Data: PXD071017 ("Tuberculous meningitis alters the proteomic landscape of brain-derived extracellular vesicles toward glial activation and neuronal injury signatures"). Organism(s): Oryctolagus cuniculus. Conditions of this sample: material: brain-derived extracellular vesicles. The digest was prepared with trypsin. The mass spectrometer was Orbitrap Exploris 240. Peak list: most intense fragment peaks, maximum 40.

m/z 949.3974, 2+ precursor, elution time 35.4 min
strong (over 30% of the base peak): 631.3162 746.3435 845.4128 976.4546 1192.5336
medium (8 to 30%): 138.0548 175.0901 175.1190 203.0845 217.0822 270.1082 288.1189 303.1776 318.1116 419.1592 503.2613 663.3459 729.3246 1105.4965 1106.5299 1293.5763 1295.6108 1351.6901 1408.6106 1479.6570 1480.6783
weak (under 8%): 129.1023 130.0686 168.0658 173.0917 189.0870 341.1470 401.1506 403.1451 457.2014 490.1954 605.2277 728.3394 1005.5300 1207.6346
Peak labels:
y6	631.3162
y7	746.3435
y8	845.4128
y9	976.4546
y11	1192.5336
y13	1408.6106
y12	1293.5763
y2	303.1776
y10	1105.4965
y1	175.1190
b3	318.1116
a2	175.0901
internal-ADT	288.1189
internal-ADT-H2O	270.1082
internal-DT	217.0822
b2	203.0845
y14	1479.6570
b4	419.1592
y7-NH3	729.3246
y4	503.2613
internal-TA	173.0917
b6	605.2277
internal-DTAD	403.1451
b4-H2O	401.1506
y7-H2O	728.3394
b5	490.1954
internal-TS	189.0870
Top hit: MADTADTSEMVN[Deamidated]GAAEQR - almost certain
Formula: C73H120N22O33S2; Calculated mass: 1896.7830 Da; Precursor error: -1.4 ppm; Cleavages seen: 14 of 17; Source protein: Spectrin beta chain (SPTBN1, G1SN11); Location: 1934-1951; Species: Oryctolagus cuniculus